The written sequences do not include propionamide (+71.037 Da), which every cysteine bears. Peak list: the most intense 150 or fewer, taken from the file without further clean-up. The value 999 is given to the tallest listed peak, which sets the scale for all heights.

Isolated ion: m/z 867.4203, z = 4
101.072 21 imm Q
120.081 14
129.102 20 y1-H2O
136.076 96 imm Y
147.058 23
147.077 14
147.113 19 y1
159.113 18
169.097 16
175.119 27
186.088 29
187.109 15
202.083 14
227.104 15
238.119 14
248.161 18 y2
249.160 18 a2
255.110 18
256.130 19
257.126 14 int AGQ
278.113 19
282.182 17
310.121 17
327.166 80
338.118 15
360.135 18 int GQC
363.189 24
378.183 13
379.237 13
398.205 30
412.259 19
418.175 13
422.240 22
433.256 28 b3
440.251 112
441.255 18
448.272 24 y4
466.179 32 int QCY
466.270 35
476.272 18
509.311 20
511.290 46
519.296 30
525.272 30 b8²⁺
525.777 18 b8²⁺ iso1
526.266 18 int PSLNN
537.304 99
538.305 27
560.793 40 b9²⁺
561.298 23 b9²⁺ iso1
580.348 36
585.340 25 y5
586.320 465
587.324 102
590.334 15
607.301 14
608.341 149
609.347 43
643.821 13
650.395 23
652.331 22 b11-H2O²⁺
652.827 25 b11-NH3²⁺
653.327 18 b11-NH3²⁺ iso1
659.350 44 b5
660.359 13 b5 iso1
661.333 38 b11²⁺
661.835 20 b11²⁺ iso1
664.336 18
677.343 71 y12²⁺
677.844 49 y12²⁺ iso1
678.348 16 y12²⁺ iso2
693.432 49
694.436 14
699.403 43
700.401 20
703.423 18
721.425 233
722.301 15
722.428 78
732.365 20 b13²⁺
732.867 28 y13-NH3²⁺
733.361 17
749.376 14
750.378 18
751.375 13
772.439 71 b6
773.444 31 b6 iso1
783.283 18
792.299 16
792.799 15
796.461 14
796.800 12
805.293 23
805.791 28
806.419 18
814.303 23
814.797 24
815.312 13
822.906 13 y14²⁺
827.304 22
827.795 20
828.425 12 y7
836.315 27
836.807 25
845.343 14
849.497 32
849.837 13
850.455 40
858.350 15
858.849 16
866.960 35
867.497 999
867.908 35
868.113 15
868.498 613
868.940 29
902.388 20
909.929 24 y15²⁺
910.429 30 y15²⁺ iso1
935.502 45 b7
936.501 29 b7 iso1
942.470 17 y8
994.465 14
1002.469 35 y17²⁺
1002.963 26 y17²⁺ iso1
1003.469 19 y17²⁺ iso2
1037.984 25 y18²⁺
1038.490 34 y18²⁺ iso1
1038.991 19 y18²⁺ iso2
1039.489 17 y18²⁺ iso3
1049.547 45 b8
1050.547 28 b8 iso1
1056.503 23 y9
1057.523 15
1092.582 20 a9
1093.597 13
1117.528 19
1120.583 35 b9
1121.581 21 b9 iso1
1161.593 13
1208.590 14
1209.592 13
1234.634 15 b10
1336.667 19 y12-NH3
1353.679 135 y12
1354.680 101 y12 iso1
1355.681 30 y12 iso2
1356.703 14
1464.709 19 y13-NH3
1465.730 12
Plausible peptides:
* IYRPEIYNANSAAGQCYQPSLNNQDHSLTK	0.99
Chemical formula: C149H228N44O50S
Monoisotopic mass: 3465.6372 Da
Explained intensity: 28%
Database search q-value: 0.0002
Observed mass: 3465.652 Da
Residues whose order the peaks leave open: I1-R3, P4-E5, G14-Q15, Y17-Q18, P19-L21, Q24-D25, S27-L28

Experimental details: Protease for the digest: trypsin. Spectrometer: Q Exactive.